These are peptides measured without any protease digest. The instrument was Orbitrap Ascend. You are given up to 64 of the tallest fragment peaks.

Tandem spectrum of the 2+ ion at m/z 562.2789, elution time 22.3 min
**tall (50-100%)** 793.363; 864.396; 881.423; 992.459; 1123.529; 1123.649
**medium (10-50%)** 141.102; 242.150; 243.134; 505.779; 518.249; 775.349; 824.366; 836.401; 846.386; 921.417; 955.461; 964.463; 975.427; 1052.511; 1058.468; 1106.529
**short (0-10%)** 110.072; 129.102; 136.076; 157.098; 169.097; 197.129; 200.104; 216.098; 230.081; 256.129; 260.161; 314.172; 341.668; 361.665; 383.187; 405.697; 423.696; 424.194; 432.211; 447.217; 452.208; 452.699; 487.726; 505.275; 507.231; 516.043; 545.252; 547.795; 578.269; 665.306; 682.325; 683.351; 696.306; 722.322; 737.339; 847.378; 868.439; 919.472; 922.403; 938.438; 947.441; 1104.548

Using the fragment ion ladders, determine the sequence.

The neutral mass is 1122.543 Da for the 2+ precursor at m/z 562.2789.

From the C-terminus, the y series, with water plus one proton (19.018) as its origin:
y2 260.161: +241.143 = a gap, perhaps L/I + Q
y? 683.351: +423.190 = an unread stretch
y? 868.439: +185.088 = a gap, perhaps A + N, or G + Q
y? 955.461: +87.022 = S
y? 1052.511: +97.050 = P
From the last y ion to the whole peptide (MH+): 71.04 = A

b ions, from the N-terminus, starting at a proton (1.007):
b2 169.097: +168.090 = a gap, perhaps A + P
b3 256.129: +87.032 = S
b? 578.269: +322.140 = an unread stretch
b? 665.306: +87.037 = S
b? 793.363: +128.057 = Q
b? 864.396: +71.033 = A
b? 992.459: +128.063 = Q
Taking water and the last b ion from MH+ leaves 113.08 = L/I

Across the two ladders, b 578.269 to the complement of y 683.351: 137.06 = H

From these steps alone: APS[185.088]HSQAQL. Read L as L or I.

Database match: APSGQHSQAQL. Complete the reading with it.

GQ accounts for the 185.088 gap (calc. 185.080).
Calculated mass 1122.542 Da; observed 1122.543 Da.

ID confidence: very high
Peak labels: 864.396 = b9, 992.459 = b10, 793.363 = b8, 1052.511 = y10, 836.401 = a9, 775.349 = b8-H2O, 975.427 = b10-NH3, 242.150 = y2-H2O, 243.134 = y2-NH3, 518.249 = y10-NH3^2, 955.461 = y9, 964.463 = a10, 141.102 = a2, 846.386 = b9-H2O, 578.269 = b6, 938.438 = y9-NH3, 200.104 = internal-QA, 260.161 = y2, 169.097 = b2, 424.194 = b9-NH3^2, 314.172 = y3-NH3, 487.726 = b10-H2O^2, 110.072 = Imm-H, 256.129 = b3, 683.351 = y6, 507.231 = internal-PSGQH, 847.378 = b9-NH3, 665.306 = b7, 868.439 = y8, 423.696 = b9-H2O^2, 216.098 = internal-SQ